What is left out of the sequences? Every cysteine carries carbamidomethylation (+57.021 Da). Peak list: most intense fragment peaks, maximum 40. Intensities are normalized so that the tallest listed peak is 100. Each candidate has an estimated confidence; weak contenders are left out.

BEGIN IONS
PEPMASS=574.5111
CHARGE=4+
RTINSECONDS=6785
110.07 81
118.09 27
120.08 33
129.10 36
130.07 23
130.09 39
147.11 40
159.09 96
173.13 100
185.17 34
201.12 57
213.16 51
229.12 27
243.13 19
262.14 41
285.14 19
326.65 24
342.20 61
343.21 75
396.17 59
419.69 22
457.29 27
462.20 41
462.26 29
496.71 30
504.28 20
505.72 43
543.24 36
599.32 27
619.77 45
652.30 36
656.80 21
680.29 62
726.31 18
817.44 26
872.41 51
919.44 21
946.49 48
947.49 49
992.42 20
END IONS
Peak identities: 147.11 y(1) +K | 262.14 y(2) +D | 462.26 y(4) +TV | 599.32 y(5) +H | 872.41 y(8) +GSE | 396.17 b(3) +[-17.0265]-QFH | 543.24 b(4) +F | 680.29 b(5) +H | 462.20 b(7)++ +WG | 505.72 b(8)++ +S | 619.77 b(10)++ +LD | 129.10 y(1)-H2O | 130.09 y(1)-NH3 | 992.42 b(8)-H2O | 496.71 b(8)-H2O++ | 652.30 a(5) | 173.13 int. SL-CO | 201.12 int. SL | 229.12 int. LD | 285.14 int. FH | 110.07 H immonium | 120.08 F immonium | 159.09 W immonium
Assignment: [-17.0265]-QFHFHWGSLDGQGSEHTVDK (99%)
Modifications: cyclisation to pyroglutamate on the N-terminus; Molecular formula: C103H139N29O32; Calculated monoisotopic mass: 2294.0141 Da; Precursor error: +0.5 ppm; Explained intensity: 65%; Bonds covered: 11 of 19; Observed mass: 2294.015 Da; Order taken from the database: Q1-H3, W6-G7, L9-D10, G11-Q12, G13-E15, T17-V18

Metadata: In terms of species, the sample is from Homo sapiens. Sample details: material: stimulated saliva; extract: LysC and trypsin digest; method: nano-LC C18 reversed phase, Q Exactive HF, top12 DDA HCD. Fragmentation type: HCD.